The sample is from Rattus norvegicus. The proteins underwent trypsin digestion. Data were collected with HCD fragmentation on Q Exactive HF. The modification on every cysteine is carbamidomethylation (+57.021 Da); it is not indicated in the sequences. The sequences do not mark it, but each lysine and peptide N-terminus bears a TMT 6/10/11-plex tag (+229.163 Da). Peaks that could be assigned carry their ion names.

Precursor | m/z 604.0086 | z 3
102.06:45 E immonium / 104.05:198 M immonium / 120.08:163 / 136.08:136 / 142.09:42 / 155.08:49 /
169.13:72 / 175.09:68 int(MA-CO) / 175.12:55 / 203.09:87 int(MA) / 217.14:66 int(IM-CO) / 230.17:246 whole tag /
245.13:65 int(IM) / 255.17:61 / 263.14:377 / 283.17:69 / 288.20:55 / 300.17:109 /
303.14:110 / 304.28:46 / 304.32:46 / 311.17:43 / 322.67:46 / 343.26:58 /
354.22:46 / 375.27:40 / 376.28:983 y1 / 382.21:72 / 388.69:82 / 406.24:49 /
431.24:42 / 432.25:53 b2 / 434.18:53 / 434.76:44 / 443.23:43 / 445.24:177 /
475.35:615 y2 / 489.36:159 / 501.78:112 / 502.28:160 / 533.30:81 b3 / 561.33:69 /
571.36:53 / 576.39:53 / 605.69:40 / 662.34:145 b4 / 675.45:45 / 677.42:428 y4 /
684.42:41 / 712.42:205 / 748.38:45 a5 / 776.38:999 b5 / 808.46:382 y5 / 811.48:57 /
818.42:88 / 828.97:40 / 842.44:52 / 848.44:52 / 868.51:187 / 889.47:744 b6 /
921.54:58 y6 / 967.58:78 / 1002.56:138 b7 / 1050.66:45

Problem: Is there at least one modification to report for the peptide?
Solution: The answer is no.

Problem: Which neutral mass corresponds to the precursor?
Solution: With 1.00728 as the proton mass, (m/z − 1.00728) × 3 = 1809.004 Da.

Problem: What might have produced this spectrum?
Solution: MATENIIMAMVK (prob. 0.99)

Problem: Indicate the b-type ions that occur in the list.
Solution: b2, b3, b4, b5, b6 and b7.